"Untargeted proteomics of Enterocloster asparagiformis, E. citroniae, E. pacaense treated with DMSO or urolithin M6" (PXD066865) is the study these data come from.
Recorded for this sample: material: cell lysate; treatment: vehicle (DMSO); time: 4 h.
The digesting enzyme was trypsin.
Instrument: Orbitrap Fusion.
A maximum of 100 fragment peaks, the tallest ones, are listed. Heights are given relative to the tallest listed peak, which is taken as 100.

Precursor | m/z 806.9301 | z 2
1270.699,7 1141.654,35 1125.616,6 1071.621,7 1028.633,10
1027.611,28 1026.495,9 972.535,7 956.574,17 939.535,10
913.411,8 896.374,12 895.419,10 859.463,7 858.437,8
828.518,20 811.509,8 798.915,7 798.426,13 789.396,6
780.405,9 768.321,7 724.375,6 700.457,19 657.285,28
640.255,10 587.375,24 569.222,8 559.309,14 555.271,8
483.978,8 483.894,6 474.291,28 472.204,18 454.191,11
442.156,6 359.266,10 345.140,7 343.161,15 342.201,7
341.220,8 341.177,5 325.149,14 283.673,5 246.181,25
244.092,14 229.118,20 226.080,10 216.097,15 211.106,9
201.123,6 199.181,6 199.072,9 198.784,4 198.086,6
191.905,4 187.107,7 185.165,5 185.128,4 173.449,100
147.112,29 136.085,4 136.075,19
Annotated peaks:
* 147.11 = y(1)
* 246.18 = y(2)
* 359.27 = y(3)
* 474.29 = y(4)
* 587.38 = y(5)
* 700.46 = y(6)
* 828.52 = y(7)
* 956.57 = y(8)
* 1027.61 = y(9)
* 1141.65 = y(10)
* 1270.70 = y(11)
* 229.12 = b(2)
* 343.16 = b(3)
* 472.20 = b(4)
* 657.29 = b(6)
* 1026.50 = b(9)
* 211.11 = b(2)-H2O
* 325.15 = b(3)-H2O
* 454.19 = b(4)-H2O
* 569.22 = b(5)-NH3
* 640.26 = b(6)-NH3
* 768.32 = b(7)-NH3
* 896.37 = b(8)-NH3
* 201.12 = a(2)
* 798.43 = precursor-NH3++
* 198.09 = internal TN-H2O
* 216.10 = internal TN
* 226.08 = internal NE-H2O
* 244.09 = internal NE
* 342.20 = internal ILD
* 345.14 = internal TNE
Best match: (fo)-VTNENAQQILDIVK
Probability correct: 0.75
Next best: VT(fo)NENAQQILDIVK (prob. 0.15)
Source protein: D-galactose/methyl-galactoside binding periplasmic protein MglB (CLOSTASPAR_03035, C0D198)
Observed mass: 1611.846 Da